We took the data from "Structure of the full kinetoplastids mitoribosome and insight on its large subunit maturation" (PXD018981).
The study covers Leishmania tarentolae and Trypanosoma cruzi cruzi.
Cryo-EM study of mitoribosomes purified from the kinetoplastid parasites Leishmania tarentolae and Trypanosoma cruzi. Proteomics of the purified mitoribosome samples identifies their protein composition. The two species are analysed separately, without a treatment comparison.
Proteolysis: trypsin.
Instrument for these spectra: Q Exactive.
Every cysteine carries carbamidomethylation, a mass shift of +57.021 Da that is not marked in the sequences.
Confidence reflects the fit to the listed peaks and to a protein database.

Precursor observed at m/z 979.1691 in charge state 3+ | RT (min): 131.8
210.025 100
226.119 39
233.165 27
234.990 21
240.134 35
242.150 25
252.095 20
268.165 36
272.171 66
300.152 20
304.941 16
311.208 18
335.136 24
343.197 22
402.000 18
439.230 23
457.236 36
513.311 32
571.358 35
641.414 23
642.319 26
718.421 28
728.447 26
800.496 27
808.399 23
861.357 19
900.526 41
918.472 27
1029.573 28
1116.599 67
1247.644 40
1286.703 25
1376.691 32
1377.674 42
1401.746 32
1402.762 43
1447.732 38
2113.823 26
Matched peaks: int(QI) at 242.150, y2 at 272.171, int(ASLA) at 343.197, b4-18 at 439.230, b4 at 457.236, y4 at 513.311, y5 at 641.414, b6 at 642.319, y6 at 728.447, y8 at 900.526, b8 at 918.472, y9 at 1029.573, y10 at 1116.599, y11 at 1247.644, y12 at 1376.691, y13 at 1447.732
Best hit: AQKEGQYLGLEASLAEMSETASKQIPR 0.99
Modified residues: none; Share of listed intensity explained: 45%; Backbone bonds with an ion: 13 of 26; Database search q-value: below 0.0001; Protein match: Treble clef zinc finger domain-containing protein (LtaPh_1803400, A0A640KEX0); Position in protein: 227-253; Protein's organism: Leishmania tarentolae; Residues whose order the peaks leave open: A1-E4, G5-Q6, Y7-L8, G9-L14, T20-A21, Q24-I25, P26-R27